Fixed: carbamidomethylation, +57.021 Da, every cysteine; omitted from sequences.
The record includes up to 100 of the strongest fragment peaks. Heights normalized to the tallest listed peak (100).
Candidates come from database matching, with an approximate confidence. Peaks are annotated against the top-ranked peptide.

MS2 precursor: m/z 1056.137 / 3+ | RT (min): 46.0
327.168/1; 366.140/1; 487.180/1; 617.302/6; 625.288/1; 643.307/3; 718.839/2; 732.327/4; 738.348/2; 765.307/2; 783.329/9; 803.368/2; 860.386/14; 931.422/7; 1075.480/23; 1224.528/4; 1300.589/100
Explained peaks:
ion	m/z
y6	617.302
y7 +D	732.327
y8 +A	803.368
y9 +G	860.386
y10 +A	931.422
y12 +GS	1075.480
y14 +PQ	1300.589
b6	487.180
b9 +PQA	783.329
b13	1224.528
internal QPT	327.168
internal PTQSTQ	643.307
First choice: GGN(deam)GAEPQAPESQPTQSTQPQGSAGADQEGGAR
Probability correct: 80%
Could also be: another sequence or form, 20%

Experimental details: Species in the dataset: Homo sapiens and Toxoplasma gondii RH. The sample: strain: RH AP2XII-1 mAID / AP2XI-2 mAID; material: infected human foreskin fibroblast cells; genotype: AP2XII-1 and AP2XI-2 conditional double knockdown (auxin-inducible degron); treatment: indole-3-acetic acid (AP2 depletion); time: 48 h; medium: DMEM with 10% fetal bovine serum. Proteolysis: trypsin. The instrument was Q Exactive HF.